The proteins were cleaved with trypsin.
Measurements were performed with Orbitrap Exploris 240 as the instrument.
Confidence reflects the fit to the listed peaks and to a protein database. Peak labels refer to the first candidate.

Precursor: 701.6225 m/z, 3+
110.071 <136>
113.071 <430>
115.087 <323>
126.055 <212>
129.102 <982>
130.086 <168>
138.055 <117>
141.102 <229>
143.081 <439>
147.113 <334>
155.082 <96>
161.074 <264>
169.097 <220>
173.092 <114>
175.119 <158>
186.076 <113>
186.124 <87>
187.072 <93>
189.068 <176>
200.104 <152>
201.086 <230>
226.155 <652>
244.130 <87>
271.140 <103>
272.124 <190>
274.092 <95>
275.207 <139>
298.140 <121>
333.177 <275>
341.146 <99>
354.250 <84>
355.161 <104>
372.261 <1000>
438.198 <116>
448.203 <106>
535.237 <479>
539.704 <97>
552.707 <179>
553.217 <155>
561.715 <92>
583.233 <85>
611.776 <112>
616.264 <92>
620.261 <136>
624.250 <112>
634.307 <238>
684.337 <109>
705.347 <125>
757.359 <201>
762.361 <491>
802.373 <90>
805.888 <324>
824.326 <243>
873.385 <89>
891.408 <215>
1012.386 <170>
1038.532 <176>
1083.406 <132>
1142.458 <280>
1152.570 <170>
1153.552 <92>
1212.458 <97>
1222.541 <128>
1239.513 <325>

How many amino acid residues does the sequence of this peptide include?
Peptide length = 21 residues.

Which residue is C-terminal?
Lysine, i.e. K.

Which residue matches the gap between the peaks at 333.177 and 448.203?
The step is 115.026; aspartate (D) has residue mass 115.027 and matches it.

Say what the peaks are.
110.071: immonium H
129.102: y1-H2O
130.086: y1-NH3
147.113: y1
161.074: a2
189.068: b2
333.177: y3
448.203: y4
535.237: y5
583.233: b6
634.307: y6
705.347: y7
762.361: y8
873.385: y9-H2O
891.408: y9
1012.386: b10
1083.406: b11
1212.458: b12

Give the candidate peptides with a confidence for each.
GMAEGHQEGDAEEGAVSDGEK
Confidence in the match: 99%
Could also be: none

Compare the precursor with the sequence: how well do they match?
A theoretical m/z of 701.6238 puts the error at -1.8 ppm.

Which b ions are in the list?
b2, b6, b10, b11 and b12.